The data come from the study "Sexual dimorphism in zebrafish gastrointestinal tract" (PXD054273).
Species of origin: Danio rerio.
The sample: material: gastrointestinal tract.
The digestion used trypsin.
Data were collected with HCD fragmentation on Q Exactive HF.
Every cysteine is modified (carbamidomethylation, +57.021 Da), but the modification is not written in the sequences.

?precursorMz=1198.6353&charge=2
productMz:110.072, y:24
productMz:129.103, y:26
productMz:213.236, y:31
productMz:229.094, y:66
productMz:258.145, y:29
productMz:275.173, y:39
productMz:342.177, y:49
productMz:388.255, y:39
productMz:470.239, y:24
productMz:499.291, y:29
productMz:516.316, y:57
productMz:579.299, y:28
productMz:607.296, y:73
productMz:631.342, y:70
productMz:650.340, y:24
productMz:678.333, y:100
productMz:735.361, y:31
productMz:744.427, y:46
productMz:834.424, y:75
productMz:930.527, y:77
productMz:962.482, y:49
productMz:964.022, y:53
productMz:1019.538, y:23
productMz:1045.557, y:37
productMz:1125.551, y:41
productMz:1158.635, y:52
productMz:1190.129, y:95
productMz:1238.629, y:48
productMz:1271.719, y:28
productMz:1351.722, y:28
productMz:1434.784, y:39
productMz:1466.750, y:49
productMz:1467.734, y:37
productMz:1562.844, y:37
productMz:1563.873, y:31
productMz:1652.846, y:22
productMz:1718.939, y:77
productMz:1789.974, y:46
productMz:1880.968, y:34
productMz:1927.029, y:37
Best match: NNIQHAGVQYILDSVIDQLQK (99%)
Modified residues: none | Molecular formula: C105H170N30O34 | Calculated monoisotopic mass: 2395.2496 Da | Cleavages seen: 17 of 20 | Source protein: Alpha-mannosidase (man2b1, A0A8M2BH83) | Taxon: Danio rerio | Precursor neutral mass: 2395.256 Da
Peak labels: imm H at 110.072, y1-H2O at 129.103, b2 at 229.094, y2-NH3 at 258.145, y2 at 275.173, b3 at 342.177, y3 at 388.255, b4 at 470.239, y4-NH3 at 499.291, y4 at 516.316, a5 at 579.299, b5 at 607.296, y5 at 631.342, a6 at 650.340, b6 at 678.333, b7 at 735.361, y6 at 744.427, b8 at 834.424, y8 at 930.527, b9 at 962.482, y17(2+) at 964.022, y18-NH3(2+) at 1019.538, y9 at 1045.557, b10 at 1125.551, y10 at 1158.635, p-NH3(2+) at 1190.129, b11 at 1238.629, y11 at 1271.719, b12 at 1351.722, y12 at 1434.784, b13 at 1466.750, y13 at 1562.844, b15 at 1652.846, y15 at 1718.939, y16 at 1789.974, b17 at 1880.968, y17 at 1927.029